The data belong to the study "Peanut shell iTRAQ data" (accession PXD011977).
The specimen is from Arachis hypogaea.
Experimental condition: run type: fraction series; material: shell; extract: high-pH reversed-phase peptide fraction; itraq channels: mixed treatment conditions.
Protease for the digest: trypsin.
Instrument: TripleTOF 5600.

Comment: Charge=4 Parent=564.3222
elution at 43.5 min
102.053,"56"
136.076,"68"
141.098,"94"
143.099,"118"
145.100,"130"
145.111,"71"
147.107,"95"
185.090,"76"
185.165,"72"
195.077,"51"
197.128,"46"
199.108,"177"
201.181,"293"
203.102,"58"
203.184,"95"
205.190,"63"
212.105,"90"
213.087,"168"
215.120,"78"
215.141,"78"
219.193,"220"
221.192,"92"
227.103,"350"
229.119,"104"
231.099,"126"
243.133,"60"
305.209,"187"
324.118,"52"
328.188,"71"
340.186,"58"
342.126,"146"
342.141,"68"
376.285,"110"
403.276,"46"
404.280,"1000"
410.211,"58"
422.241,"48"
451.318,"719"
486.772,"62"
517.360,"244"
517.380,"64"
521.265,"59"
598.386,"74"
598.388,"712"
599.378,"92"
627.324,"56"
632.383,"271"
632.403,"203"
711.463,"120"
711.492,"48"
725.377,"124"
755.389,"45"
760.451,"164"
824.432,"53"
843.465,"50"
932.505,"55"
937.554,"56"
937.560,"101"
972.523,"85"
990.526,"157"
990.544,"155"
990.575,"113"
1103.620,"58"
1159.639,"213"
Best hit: (+304.21)-VLDQTELVDPEIFK(+304.21) (firm, 99%)
Formula: C89[13C]14H168N22[15N]2O31 | Error: -5.4 ppm | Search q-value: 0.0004 | Measured neutral mass: 2253.260 Da
Peak identities:
  451.318 y1+ +K(+304.21)
  598.386 y2+ +F
  711.463 y3+ +I
  937.560 y5+ +PE
  404.280 b1+ +(+304.21)-V
  517.360 b2+ +L
  632.383 b3+ +D
  760.451 b4+ +Q
  990.544 b6+ +TE
  1103.620 b7+ +L
  972.523 b6-H2O+
  376.285 a1+
  324.118 int. DPE-H2O
  328.188 int. LVD
  340.186 int. PEI
  342.126 int. DPE
  305.209 tag ion